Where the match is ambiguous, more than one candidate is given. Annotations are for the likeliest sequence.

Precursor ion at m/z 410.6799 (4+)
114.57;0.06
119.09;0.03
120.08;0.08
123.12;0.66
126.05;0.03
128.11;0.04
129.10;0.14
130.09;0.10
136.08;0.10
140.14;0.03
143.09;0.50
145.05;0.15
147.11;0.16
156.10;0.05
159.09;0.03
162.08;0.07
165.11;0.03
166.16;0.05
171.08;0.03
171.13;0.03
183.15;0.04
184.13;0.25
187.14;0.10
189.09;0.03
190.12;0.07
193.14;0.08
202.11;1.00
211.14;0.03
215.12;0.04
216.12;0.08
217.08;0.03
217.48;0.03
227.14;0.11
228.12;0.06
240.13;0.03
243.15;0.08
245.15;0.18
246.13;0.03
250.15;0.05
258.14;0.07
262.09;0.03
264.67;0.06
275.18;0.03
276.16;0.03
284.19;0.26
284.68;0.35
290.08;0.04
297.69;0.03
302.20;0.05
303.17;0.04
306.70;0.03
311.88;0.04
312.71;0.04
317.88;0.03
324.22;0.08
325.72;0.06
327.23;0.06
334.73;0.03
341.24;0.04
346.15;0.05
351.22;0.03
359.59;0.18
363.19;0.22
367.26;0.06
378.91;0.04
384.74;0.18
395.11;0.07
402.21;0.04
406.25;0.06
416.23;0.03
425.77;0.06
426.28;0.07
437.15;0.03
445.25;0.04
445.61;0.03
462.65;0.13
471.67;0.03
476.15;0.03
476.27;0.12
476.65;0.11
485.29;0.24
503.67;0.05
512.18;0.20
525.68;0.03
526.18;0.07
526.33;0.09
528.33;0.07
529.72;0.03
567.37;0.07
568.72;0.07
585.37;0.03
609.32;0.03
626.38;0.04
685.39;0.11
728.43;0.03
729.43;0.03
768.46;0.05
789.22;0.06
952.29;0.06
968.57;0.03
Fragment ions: y(1) +K (147.11), y(2) +E (276.16), y(3) +S (363.19), y(4) +L (476.27), b(2) +C(+57.02)E (290.08), b(3) +F (437.15), b(6) +QD(+37.95)A (789.22), b(7) +Y (952.29), y(1)-H2O (129.10), y(1)-NH3 (130.09), y(2)-H2O (258.14), a(2) (262.09), imm(F) (120.08), imm(Y) (136.08)
Plausible peptides:
1. C(+57.02)EFQDAYVLLSEK, carrying a calcium ion in place of two protons (+37.947 Da) at an undetermined site, 40%
Measured neutral mass: 1638.690 Da

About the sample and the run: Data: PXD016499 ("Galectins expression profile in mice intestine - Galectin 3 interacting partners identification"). Source organism: Mus musculus. The sample: strain: C57BL/6; material: jejunum enterocytes. The proteins were cleaved with trypsin. Fragmentation by HCD.